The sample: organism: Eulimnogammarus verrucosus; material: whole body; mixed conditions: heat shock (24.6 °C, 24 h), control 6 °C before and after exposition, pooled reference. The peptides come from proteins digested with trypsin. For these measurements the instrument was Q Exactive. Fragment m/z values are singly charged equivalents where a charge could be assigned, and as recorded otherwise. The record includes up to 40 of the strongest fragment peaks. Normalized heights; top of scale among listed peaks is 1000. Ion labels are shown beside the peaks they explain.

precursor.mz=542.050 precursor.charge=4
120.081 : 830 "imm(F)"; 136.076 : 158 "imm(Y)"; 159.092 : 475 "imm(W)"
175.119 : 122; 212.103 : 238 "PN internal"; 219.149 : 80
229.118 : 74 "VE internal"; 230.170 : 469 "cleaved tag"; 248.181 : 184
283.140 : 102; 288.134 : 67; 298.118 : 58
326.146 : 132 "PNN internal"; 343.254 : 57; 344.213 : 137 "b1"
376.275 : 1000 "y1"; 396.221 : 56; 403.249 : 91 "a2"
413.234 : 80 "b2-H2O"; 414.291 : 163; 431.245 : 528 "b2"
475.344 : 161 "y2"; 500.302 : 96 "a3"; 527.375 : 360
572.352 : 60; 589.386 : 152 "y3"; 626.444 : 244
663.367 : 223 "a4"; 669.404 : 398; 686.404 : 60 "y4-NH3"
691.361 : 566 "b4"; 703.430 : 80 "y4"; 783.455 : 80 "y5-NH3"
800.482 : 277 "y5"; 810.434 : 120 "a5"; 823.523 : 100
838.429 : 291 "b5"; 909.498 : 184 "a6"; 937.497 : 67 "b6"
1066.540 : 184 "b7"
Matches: {"[TMT6plex]-NSPYFVEWIPNNVK[TMT6plex]": "confident, 99%"}
PTMs: a TMT 6/10/11-plex tag on the N-terminus and a TMT 6/10/11-plex tag on K14